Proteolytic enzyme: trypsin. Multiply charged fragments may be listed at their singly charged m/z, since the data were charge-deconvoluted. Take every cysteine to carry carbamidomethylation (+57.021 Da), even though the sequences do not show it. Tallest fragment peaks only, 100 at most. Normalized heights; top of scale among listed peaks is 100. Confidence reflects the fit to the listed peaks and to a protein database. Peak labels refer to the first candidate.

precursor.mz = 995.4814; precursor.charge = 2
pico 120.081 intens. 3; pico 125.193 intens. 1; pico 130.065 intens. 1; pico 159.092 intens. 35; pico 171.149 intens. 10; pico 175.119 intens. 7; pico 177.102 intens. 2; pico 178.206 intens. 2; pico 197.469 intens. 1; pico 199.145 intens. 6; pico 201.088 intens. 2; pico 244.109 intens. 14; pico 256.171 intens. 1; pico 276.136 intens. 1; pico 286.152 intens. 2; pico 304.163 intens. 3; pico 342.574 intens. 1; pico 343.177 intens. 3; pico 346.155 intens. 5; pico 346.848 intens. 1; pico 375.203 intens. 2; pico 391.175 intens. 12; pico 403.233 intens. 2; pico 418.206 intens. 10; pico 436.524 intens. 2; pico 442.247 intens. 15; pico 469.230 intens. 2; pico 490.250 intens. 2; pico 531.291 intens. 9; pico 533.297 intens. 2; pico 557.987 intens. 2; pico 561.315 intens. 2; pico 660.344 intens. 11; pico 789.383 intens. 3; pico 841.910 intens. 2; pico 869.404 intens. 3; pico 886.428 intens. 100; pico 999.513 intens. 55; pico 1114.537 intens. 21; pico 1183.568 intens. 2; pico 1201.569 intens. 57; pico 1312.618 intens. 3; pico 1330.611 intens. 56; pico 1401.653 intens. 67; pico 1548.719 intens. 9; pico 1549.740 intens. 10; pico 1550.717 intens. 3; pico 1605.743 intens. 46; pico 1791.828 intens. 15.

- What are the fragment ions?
  - 175.119: y1 +R
- 304.163: y2 +E
- 418.206: y3 +N
- 531.291: y4 +I
- 886.428: y7 +PEE
- 999.513: y8 +L
- 1114.537: y9 +D
- 1401.653: y12 +AES
- 1548.719: y13 +F
- 1605.743: y14 +G
- 1791.828: y15 +W
- 199.145: b2 +VV
- 442.247: b4 +WG
- 660.344: b6 +FA
- 789.383: b7 +E
- 286.152: y2-H2O
- 869.404: y7-NH3
- 1183.568: b11-H2O
- 1312.618: b12-H2O
- 171.149: a2
- 201.088: int AE
- 244.109: int WG
- 276.136: int GFA
- 343.177: int VWG
- 391.175: int WGF
- 469.230: int LPEE
- 120.081: F immonium
- 159.092: W immonium

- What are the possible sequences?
  VVWGFAESDLPEEINER
P(correct): 99%